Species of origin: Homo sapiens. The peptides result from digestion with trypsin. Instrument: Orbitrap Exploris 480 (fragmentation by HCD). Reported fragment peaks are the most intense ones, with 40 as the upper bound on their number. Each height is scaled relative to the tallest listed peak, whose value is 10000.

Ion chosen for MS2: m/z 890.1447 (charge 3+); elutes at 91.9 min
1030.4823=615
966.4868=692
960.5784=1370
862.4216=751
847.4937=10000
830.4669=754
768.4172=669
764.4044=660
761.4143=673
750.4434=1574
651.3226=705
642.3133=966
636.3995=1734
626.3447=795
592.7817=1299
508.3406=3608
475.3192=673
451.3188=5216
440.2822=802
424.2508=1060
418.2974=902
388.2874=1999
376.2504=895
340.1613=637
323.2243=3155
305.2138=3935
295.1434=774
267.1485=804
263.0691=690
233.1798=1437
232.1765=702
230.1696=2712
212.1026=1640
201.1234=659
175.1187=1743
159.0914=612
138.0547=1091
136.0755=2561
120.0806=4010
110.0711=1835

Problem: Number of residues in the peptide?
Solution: Its length is 18 residues.

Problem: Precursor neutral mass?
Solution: (m/z − 1.00728) × 3 = 2667.412 Da.

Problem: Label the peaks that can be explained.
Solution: 451.32 y1 +K[+304.2071] | 508.34 y2 +G | 636.40 y3 +Q | 750.44 y4 +N | 847.49 y5 +P | 424.25 y5++ | 960.58 y6 +L | 263.07 b2 +M[+15.9949]D | 1030.48 b6 | 651.32 b9++ +ATV | 830.47 y5-NH3 | 966.49 b6-CH4SO | 592.78 b8-H2O++ | 642.31 b9-H2O++ | 201.12 internal TV | 212.10 internal PN | 267.15 internal FF-CO | 295.14 internal FF | 340.16 internal PNQ | 768.42 internal DYK[+304.2071]G | 120.08 F immonium | 136.08 Y immonium | 305.21 tag ion

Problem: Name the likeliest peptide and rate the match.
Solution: M[+15.9949]DYK[+304.2071]GDATVFFILPNQGK[+304.2071]
Reliability: 99%

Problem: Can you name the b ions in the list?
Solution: b2, b6 and b9.

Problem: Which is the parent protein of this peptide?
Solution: Kallistatin (SERPINA4, P29622), residues 268 to 285.

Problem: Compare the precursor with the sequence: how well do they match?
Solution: Taking 890.1482 as the calculated m/z, the error equals -3.9 ppm.

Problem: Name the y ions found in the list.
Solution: y1, y2, y3, y4, y5 and y6.